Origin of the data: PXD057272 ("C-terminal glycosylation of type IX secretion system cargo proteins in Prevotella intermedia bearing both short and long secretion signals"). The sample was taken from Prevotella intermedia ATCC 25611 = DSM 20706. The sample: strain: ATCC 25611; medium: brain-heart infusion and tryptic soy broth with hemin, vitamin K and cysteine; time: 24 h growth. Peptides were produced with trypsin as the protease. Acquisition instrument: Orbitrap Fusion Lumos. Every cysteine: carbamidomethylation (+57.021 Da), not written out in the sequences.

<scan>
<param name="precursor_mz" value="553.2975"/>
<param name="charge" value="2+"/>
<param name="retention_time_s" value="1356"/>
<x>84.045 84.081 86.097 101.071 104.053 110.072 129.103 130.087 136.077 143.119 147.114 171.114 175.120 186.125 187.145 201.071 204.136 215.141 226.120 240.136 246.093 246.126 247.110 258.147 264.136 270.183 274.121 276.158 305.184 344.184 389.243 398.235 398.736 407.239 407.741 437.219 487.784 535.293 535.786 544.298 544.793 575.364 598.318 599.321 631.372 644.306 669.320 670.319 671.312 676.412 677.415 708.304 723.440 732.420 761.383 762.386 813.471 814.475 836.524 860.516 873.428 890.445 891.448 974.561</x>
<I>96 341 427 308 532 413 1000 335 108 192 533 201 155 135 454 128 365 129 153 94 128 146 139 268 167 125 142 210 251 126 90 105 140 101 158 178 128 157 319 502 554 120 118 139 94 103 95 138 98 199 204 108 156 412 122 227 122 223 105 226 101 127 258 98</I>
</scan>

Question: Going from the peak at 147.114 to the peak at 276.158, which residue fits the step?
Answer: Gap of 129.044 observed, consistent with residue mass 129.043 for glutamate (E).

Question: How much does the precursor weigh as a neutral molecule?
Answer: 1104.580 Da, obtained as 2 × (m/z − 1.00728).

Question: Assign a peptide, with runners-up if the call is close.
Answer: MNKTELIEK
Match confidence: firm

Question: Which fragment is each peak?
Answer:
* 84.045 = E-H2O immonium
* 84.081 = K-NH3 immonium
* 86.097 = L/I immonium
* 104.053 = M immonium
* 129.103 = y1-H2O
* 130.087 = y1-NH3
* 147.114 = y1
* 246.093 = b2
* 258.147 = y2-H2O
* 276.158 = y2
* 344.184 = internal-TEL
* 389.243 = y3
* 487.784 = y8(2+)
* 544.298 = precursor-H2O(2+)
* 544.793 = precursor-NH3(2+)
* 631.372 = y5
* 732.420 = y6
* 860.516 = y7
* 974.561 = y8